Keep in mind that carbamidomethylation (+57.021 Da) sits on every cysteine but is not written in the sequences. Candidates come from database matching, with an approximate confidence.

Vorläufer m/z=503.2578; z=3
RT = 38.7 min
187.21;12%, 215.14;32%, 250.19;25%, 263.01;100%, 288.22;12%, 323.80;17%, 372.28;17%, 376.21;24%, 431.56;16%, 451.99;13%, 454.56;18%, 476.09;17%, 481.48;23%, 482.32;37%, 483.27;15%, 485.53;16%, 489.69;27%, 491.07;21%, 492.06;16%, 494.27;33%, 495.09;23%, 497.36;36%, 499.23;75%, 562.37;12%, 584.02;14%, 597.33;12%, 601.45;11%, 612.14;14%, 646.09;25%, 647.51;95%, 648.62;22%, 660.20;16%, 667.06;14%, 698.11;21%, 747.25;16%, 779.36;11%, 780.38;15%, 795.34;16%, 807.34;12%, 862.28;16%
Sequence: LTAKDFADM(+15.99)PNLR - 99%
Modifications: oxidation on M9
Monoisotopic mass: 1506.7501 Da
Mass error: +1.0 ppm
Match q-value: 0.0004
Source protein: Mimecan (Ogn, Q62000)
Taxon: Mus musculus
Neutral mass: 1506.752 Da
Residues whose order the peaks leave open: K4-A7, P10-N11, L12-R13
Peaks accounted for: 187.21: a2 | 215.14: b2 | 250.19: y4 2+ | 288.22: y2 | 323.80: y5 2+ | 431.56: b8 2+ | 497.36: precursor-H2O 3+ | 499.23: y4 | 612.14: y10 2+ | 646.09: y5 | 647.51: y11 2+ | 698.11: y12 2+ | 747.25: b7 | 862.28: b8

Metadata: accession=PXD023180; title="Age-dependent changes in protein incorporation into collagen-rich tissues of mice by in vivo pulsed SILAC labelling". The sample under study is from Mus musculus. Bone/cartilage: DTT/IAA, 4 M GuHCl, trypsin; plasma and cryomilled skin: urea/SDS extraction, methanol/chloroform precipitation, trypsin; C18 SPE. Nano-LC (50 cm EASY-Spray, 60 min gradient) on Orbitrap Fusion Lumos or Q Exactive HF. Recorded for this sample: treatment: pulsed SILAC heavy lysine diet. The peptides result from digestion with trypsin. MS2 fragmentation method: CID. MS2 resolution: low (0.5 m/z tolerance).